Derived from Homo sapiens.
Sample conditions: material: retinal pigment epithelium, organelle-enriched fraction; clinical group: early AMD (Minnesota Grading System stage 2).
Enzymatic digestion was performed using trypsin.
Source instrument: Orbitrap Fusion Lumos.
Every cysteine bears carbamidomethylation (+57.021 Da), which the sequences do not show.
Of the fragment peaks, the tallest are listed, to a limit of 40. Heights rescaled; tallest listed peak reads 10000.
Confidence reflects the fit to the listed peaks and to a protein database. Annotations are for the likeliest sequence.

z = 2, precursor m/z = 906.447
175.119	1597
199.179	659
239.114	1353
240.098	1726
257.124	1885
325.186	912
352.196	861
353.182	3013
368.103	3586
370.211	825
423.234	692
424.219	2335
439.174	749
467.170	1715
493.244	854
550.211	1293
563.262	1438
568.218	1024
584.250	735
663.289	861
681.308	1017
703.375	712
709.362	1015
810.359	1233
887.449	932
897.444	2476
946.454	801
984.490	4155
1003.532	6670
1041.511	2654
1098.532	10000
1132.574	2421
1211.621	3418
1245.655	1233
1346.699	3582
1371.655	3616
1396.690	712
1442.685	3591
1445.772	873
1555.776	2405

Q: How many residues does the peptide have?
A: Its length is 16 residues.

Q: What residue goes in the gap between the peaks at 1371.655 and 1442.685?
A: Observed 71.030, residue mass 71.037, matched to alanine (A).

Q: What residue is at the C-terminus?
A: That is arginine (R).

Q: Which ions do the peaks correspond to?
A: y1 (175.12) | y4 (563.26) | y7 (887.45) | y8 (984.49) | y9 (1041.51) | y10 (1098.53) | y11 (1211.62) | y12 (1371.66) | y13 (1442.69) | y14 (1555.78) | b2 (257.12) | b3 (370.21) | b2-18 (239.11) | b2-17 (240.10) | b3-18 (352.20) | b3-17 (353.18) | b4-18 (423.23) | b4-17 (424.22) | b5-17 (584.25) | precursor-18(2+) (897.44) | internal PNI (325.19)

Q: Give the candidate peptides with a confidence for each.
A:
* QQIACIGGPPNICLDR: 99%

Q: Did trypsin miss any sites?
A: No site was missed.

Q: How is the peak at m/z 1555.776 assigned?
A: The peak at m/z 1555.776 is assigned to y14, which represents the last 14 residues (IACIGGPPNICLDR), charge 1+.

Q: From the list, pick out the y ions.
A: y1, y4, y7, y8, y9, y10, y11, y12, y13 and y14.